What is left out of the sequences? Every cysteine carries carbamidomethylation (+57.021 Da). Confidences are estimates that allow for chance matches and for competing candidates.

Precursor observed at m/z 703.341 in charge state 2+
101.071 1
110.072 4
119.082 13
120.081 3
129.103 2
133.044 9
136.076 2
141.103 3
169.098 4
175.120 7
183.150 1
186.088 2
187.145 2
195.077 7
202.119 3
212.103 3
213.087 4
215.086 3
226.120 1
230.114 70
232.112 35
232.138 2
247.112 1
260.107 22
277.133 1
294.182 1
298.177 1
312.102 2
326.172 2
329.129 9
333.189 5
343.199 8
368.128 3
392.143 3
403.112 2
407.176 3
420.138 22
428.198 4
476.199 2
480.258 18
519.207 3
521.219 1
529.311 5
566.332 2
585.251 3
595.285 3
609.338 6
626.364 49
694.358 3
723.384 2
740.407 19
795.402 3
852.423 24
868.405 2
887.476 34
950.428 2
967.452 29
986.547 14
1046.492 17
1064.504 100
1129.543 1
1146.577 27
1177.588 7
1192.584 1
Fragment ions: 120.081 -> imm(F); 133.044 -> a1; 175.120 -> y1; 212.103 -> int. NP; 232.112 -> a2; 232.138 -> y2; 260.107 -> b2; 294.182 -> int. PPV; 298.177 -> int. PVT; 333.189 -> y3; 392.143 -> a3; 407.176 -> int. CVF; 420.138 -> b3; 519.207 -> b4; 521.219 -> int. CVFN; 529.311 -> y5; 609.338 -> y6-17; 626.364 -> y6; 723.384 -> y7-17; 740.407 -> y7; 887.476 -> y8; 986.547 -> y9; 1129.543 -> y10-17; 1146.577 -> y10
Match: CVCVFNPPVTGR [99%]
Mods: only the fixed ones
Formula: C60H96N18O17S2
Intensity explained: 43%
Organism: Streptomyces rimosus
Observed mass: 1404.667 Da

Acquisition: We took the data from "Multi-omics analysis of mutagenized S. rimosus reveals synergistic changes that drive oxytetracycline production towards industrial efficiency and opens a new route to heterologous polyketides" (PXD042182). The specimen is from Streptomyces rimosus subsp. rimosus. Conditions of this sample: material: cells. Proteins were cut into peptides with trypsin. Spectrometer: Q Exactive HF. Charge deconvolution was applied to those fragments whose charge was readable.